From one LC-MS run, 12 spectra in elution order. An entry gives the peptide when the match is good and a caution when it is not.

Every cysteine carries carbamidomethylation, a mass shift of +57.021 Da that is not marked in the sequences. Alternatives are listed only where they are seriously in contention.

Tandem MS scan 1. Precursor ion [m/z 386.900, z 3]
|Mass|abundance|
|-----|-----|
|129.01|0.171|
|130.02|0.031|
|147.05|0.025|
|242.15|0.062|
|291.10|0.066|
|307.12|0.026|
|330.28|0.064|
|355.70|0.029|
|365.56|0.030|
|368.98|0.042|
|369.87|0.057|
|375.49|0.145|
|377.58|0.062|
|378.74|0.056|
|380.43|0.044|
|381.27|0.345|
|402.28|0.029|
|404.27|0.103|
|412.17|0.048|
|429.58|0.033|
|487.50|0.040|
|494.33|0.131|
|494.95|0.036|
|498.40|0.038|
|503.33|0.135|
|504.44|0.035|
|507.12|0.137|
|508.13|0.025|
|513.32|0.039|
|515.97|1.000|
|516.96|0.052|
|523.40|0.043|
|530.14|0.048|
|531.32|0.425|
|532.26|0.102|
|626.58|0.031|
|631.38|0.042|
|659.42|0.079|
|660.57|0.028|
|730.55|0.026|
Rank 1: KGDKVQVISGK
ID confidence: secure, 99%
Intensity explained: 54%; Order not shown by the fragments: D3-K4, S9-G10
Assigned peaks: y1-H2O at 129.01, y1 at 147.05, y3 at 291.10, p-H2O(3+) at 381.27, y4 at 404.27, y9(2+) at 487.50, y5 at 503.33, y5+i at 504.44, b10(2+) or y10-H2O(2+) at 507.12, y10(2+) at 515.97, y6 at 631.38, y7 at 730.55

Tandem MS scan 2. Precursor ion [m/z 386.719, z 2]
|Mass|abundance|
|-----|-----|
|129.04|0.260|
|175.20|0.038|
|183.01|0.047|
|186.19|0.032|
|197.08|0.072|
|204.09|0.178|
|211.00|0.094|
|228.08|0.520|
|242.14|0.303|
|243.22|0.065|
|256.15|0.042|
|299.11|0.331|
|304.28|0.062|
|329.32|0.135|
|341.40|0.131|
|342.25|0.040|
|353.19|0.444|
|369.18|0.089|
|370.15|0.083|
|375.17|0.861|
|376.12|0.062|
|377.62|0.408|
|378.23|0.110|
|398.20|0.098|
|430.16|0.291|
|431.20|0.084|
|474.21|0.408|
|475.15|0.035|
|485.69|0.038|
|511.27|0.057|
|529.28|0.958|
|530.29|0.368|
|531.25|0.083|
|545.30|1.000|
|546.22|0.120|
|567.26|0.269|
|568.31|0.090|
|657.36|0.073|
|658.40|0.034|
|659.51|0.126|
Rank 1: LNAVAER
ID confidence: secure, 98%
Intensity explained: 47%; Order not shown by the fragments: L1-N2
Assigned peaks: y1 at 175.20, b2-NH3 at 211.00, b2 at 228.08, b3 at 299.11, y2 at 304.28, y3 at 375.17, y3+i at 376.12, p-H2O(2+) at 377.62, b4 at 398.20, y4 at 474.21, y4+i at 475.15, y5 at 545.30, y5+i at 546.22

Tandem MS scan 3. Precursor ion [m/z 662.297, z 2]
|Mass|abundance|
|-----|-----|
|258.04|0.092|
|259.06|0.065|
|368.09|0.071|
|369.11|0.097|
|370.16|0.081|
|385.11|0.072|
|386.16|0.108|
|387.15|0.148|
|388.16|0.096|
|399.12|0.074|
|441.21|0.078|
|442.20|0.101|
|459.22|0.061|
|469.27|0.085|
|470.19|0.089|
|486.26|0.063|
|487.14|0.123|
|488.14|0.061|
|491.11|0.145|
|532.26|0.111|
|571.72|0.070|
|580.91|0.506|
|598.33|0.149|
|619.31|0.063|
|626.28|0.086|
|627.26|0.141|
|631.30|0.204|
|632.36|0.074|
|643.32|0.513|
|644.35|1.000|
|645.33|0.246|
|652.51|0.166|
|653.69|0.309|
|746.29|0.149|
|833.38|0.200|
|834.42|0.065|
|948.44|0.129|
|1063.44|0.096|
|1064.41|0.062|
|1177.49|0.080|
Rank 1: YPDDSPENMKK
ID confidence: secure, 98%
Intensity explained: 35%; Order not shown by the fragments: P6-K10
Assigned peaks: b4 at 491.11, y9(2+) at 532.26, y10-H2O(2+) at 571.72, y10(2+) at 580.91, y5-H2O at 631.30, p-H2O(2+) at 653.69, y6 at 746.29, y7 at 833.38, y7+i at 834.42, y8 at 948.44, y9 at 1063.44, y9+i at 1064.41, b10 at 1177.49

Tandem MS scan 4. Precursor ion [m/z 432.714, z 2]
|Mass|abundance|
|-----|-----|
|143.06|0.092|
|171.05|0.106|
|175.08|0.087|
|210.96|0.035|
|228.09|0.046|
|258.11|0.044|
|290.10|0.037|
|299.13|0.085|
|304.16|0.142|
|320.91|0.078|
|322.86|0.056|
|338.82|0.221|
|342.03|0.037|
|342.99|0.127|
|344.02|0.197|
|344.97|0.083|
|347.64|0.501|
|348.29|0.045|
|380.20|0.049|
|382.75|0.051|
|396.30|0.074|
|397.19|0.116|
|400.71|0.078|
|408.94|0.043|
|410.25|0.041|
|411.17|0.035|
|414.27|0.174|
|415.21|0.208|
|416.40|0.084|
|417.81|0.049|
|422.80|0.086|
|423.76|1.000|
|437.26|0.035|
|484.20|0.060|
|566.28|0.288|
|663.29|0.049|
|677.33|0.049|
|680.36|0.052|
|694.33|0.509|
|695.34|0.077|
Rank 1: AVQEFDR
ID confidence: probable, 95%
Intensity explained: 62%; Order not shown by the fragments: none
Assigned peaks: a2 at 143.06, b2 at 171.05, y1 at 175.08, y2 at 290.10, b3 at 299.13, y5-H2O(2+) at 338.82, y5(2+) at 347.64, y6(2+) at 397.19, b4-H2O at 410.25, p-H2O(2+) at 423.76, y3 at 437.26, y4 at 566.28, y5-NH3 at 677.33, y5 at 694.33, y5+i at 695.34

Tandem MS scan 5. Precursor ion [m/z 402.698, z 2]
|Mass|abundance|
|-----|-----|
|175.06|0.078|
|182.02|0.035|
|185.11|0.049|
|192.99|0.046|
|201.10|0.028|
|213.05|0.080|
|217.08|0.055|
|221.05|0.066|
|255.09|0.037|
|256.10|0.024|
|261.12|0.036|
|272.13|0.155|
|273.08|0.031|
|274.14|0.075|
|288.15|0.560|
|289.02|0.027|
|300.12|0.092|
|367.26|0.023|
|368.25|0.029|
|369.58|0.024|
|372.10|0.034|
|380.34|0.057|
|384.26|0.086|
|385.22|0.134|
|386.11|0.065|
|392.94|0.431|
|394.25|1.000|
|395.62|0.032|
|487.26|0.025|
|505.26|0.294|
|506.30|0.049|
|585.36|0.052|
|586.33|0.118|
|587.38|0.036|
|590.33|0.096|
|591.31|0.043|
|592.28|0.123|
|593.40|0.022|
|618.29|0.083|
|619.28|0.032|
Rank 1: not identified

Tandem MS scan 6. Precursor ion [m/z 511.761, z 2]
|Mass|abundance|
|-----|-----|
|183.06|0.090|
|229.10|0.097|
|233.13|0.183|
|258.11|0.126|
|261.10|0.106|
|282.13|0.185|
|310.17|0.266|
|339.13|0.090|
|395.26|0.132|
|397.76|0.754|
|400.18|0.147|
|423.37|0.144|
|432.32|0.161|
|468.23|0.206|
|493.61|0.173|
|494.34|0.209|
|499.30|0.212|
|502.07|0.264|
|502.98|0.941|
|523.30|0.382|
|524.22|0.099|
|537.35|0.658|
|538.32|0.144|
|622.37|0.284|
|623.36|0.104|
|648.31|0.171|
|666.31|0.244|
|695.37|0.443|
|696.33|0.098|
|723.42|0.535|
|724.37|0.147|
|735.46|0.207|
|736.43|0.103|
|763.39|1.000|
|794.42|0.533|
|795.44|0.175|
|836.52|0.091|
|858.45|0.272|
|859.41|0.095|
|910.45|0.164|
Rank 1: no peptide assigned

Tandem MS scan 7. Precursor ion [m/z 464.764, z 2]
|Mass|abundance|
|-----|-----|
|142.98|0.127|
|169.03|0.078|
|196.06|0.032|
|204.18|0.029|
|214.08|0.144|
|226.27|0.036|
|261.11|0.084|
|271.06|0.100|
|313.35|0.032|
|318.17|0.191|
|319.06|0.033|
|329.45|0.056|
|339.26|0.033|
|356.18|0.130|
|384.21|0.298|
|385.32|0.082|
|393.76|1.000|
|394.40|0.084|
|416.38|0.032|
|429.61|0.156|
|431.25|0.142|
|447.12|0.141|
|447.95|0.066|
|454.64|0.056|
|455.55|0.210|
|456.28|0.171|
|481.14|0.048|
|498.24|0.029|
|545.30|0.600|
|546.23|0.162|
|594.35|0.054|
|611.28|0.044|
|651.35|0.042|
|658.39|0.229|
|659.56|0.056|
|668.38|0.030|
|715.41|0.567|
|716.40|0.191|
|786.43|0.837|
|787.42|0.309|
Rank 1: QGTEPRIK
ID confidence: outside chance, 25%
Alternative assignments: EVQRTAPK [outside chance, 5%]
More than one peptide fits the precursor and some of the fragments.
Assigned peaks (best match): b2-NH3 at 169.03, y3 at 416.38, p-H2O(2+) at 455.55, b6-H2O at 651.35

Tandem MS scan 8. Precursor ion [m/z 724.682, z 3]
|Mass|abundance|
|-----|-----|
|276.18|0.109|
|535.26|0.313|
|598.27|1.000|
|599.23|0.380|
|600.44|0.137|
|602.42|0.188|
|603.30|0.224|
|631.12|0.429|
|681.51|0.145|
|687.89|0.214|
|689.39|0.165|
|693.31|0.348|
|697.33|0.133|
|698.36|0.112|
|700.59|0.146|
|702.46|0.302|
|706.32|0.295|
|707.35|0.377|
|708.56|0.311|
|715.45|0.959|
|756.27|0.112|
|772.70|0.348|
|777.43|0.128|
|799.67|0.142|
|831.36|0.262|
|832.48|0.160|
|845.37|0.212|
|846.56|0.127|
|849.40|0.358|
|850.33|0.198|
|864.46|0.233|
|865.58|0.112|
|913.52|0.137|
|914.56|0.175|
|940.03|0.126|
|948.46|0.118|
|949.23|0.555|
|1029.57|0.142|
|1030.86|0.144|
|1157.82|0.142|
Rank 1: no reliable match

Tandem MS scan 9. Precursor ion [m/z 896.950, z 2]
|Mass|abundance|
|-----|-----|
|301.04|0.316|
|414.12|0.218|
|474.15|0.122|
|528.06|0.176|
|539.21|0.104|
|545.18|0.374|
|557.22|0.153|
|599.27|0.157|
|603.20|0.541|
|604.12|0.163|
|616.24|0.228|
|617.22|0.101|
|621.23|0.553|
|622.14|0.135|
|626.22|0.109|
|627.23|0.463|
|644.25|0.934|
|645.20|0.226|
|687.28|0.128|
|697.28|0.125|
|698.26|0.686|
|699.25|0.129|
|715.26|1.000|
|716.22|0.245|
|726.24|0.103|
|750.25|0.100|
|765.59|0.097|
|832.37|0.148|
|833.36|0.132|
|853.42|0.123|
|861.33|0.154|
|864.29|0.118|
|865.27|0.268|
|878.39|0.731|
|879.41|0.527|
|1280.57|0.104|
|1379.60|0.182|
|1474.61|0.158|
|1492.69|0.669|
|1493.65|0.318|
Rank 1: IETESEQSYNVVIPGK
ID confidence: outside chance, 35%
Assigned peaks: y3 at 301.04, y4 at 414.12, y7 at 726.24, b11 at 1280.57, b12 at 1379.60, b13-H2O at 1474.61, b13 at 1492.69, b13+i at 1493.65

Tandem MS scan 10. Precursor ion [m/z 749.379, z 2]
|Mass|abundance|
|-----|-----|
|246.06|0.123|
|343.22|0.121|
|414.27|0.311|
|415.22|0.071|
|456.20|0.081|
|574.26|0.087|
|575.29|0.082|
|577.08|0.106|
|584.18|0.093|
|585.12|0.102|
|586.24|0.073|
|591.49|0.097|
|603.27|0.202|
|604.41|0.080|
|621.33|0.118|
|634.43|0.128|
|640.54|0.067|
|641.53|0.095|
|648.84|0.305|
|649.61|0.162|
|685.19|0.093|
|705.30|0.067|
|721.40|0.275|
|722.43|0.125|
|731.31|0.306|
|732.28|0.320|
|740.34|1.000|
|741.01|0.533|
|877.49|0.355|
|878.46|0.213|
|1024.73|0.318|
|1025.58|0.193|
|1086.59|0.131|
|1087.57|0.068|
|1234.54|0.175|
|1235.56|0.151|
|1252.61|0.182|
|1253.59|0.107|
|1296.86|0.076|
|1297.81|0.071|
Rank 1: ESEKFGVFVNDVK
ID confidence: probable, 90%
Intensity explained: 56%; Order not shown by the fragments: G6-V7, V9-D11, V12-K13
Assigned peaks: y2 at 246.06, y3-H2O at 343.22, b4-H2O at 456.20, y5 at 574.26, y10(2+) at 577.08, b5-H2O at 603.27, b5-H2O+i at 604.41, b5 at 621.33, y11(2+) at 641.53, y12(2+) at 685.19, y6 at 721.40, y6+i at 722.43, p-H2O(2+) at 740.34, y8 at 877.49, y8+i at 878.46, y9 at 1024.73, y9+i at 1025.58, b11-H2O at 1234.54, b11 at 1252.61, b11+i at 1253.59

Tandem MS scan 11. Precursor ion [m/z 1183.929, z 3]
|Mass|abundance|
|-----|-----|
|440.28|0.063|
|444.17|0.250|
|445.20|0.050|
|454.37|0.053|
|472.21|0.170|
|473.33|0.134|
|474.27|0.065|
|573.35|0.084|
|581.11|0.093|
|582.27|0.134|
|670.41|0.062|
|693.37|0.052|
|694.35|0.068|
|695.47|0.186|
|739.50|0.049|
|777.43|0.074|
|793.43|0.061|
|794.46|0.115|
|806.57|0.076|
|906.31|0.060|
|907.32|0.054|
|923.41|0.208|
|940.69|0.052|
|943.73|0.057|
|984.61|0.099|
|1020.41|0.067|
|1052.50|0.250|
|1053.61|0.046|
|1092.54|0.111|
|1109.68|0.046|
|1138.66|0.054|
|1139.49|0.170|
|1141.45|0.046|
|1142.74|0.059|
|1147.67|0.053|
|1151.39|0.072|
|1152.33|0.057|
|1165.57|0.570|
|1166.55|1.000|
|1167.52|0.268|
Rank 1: unassigned

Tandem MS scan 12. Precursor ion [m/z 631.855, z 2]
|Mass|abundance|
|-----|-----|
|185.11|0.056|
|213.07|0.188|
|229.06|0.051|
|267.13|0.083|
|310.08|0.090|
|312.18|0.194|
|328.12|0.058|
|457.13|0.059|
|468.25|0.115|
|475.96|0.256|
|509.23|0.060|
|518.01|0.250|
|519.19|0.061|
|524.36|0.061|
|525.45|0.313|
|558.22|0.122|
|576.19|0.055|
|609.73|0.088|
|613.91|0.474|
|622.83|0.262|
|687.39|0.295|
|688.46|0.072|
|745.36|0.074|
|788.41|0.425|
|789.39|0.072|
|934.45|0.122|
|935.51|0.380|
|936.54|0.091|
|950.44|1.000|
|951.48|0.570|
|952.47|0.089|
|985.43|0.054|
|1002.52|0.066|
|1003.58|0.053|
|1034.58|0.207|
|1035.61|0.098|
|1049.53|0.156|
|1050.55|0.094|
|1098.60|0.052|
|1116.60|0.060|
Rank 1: EVVFTGQEIIK
ID confidence: secure, 98%
Intensity explained: 41%; Order not shown by the fragments: E1-V2, G6-K11
Assigned peaks: b2 at 229.06, b3-H2O at 310.08, b3 at 328.12, b4-H2O at 457.13, y8(2+) at 468.25, y9(2+) at 518.01, b5-H2O at 558.22, b5 at 576.19, p-H2O(2+) at 622.83, y6 at 687.39, y6+i at 688.46, y7 at 788.41, y7+i at 789.39, y8 at 935.51, y8+i at 936.54, b9-H2O at 985.43, y9 at 1034.58, y9+i at 1035.61, b10-H2O at 1098.60

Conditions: Material from Thermaerobacillus caldiproteolyticus was analysed. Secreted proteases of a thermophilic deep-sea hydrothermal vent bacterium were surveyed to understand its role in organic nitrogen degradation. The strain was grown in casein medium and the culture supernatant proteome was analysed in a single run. The sample: strain: 1A02591; material: culture supernatant (secretome); medium: casein medium (0.3% casein, 0.2% yeast extract, artificial seawater, pH 7.5); time: 12 h growth at 55°C; extract: TCA/acetone precipitated proteins, trypsin digest; genome: JAEILW000000000. Protease: trypsin. The mass spectrometer used was LTQ Orbitrap Elite, with CID as the fragmentation method. Fragment m/z values are accurate only to about 0.5.